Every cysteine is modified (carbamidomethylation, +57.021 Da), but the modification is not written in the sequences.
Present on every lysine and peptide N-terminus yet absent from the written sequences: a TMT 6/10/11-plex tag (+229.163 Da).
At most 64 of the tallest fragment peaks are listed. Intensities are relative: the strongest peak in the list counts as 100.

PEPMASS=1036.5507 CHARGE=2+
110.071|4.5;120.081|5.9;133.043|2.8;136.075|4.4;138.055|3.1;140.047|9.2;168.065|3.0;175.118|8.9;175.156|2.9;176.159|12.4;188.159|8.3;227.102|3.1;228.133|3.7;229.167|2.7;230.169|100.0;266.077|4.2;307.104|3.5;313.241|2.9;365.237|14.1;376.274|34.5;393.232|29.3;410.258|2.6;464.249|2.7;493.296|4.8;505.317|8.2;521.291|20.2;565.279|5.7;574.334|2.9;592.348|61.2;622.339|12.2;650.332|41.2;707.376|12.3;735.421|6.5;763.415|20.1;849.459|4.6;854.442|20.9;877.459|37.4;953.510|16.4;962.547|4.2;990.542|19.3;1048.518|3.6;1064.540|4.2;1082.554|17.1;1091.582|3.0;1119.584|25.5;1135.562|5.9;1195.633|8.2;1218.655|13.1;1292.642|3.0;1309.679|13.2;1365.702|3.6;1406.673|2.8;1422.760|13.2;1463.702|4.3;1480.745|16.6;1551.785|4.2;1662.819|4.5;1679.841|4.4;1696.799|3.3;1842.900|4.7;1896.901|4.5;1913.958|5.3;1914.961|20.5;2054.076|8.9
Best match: YQELNIEVFDSEK
Certainty: 99%
Chemical formula: C88[13C]8H148N18[15N]2O30
Theoretical neutral mass: 2071.0879 Da
Mass error: -0.5 ppm
Matched intensity: 79%
Backbone bonds with an ion: 12 of 12
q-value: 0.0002
Protein: Uncharacterized protein (NEMVEDRAFT_v1g247335, A7STM9)
Protein positions: 522-534
Order taken from the database: none
Peak identities: y1 376.274; y2 505.317; y3 592.348; y4 707.376; y5 854.442; y6 953.510; y7 1082.554; y8 1195.633; y9 1309.679; y10 1422.760; b1 393.232; b2 521.291; b3 650.332; b4 763.415; b5 877.459; b6 990.542; b7 1119.584; b8 1218.655; b10 1480.745; y3-H2O 574.334; y7-H2O 1064.540; y9-NH3 1292.642; a1 365.237; a2 493.296; a3 622.339; a4 735.421; a5 849.459; a6 962.547; a7 1091.582; internal LN 228.133; imm. F 120.081; imm. Y 136.075; tag ion 230.169

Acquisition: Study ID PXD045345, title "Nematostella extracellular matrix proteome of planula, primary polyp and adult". The sample is from Nematostella vectensis. Experimental condition: material: decellularized mesoglea (extracellular matrix). Digestion: trypsin. Spectra from Q Exactive.